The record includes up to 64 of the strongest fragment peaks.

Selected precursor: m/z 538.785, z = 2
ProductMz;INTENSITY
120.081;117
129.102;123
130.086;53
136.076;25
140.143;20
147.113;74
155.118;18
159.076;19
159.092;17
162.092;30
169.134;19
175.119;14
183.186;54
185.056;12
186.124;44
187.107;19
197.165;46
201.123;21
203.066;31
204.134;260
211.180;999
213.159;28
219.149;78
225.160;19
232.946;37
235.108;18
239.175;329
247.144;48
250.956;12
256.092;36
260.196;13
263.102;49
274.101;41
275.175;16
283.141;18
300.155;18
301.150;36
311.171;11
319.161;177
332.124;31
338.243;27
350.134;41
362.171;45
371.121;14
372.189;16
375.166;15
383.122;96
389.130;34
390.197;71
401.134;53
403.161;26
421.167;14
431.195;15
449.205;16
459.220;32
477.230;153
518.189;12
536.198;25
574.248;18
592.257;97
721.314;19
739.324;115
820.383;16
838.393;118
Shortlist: {"(+26)-LVVFDSADGK": "85%", "none of these": "15%"}
Matched intensity: 83%; Bond coverage: 8 of 9; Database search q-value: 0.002; Protein: Protease complex-associated polypeptide (prcA, F7ITJ4); Location: 65-74; Protein's organism: Treponema denticola; Stretches of unproven order: L1-V2
Peak assignments: {"a2+": 211.180, "b2+": 239.175, "y2+": 204.134, "y3+": 319.161, "y5+": 477.230, "y1-H2O+": 129.102, "y8+": 838.393, "immonium F": 120.081, "y7+": 739.324, "y6+": 592.257, "int(VF-CO)": 219.149, "y1+": 147.113, "y4+": 390.197, "y1-NH3+": 130.086, "int(FD)": 263.102, "int(VF)": 247.144, "int(VFD)": 362.171, "y2-H2O+": 186.124, "int(FDS)": 350.134, "int(DSA)": 274.101, "y3-H2O+": 301.150, "int(DSA-H2O)": 256.092, "int(DSAD)": 389.130, "y5-H2O+": 459.220, "int(DS)": 203.066, "int(FDS-H2O)": 332.124, "b3+": 338.243, "y2-NH3+": 187.107, "int(SA)": 159.076, "y7-H2O+": 721.314, "y6-H2O+": 574.248, "int(FD-CO)": 235.108, "int(VFDS)": 449.205, "y8-H2O+": 820.383, "y4-H2O+": 372.189, "int(DS-H2O)": 185.056}

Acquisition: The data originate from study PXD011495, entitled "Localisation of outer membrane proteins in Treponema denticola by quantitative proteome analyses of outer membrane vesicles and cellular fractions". The sample originates from Treponema denticola ATCC 35405. Conditions of this sample: strain: ATCC 35405. Peptides were produced with trypsin as the protease. The instrument in this experiment was Q Exactive.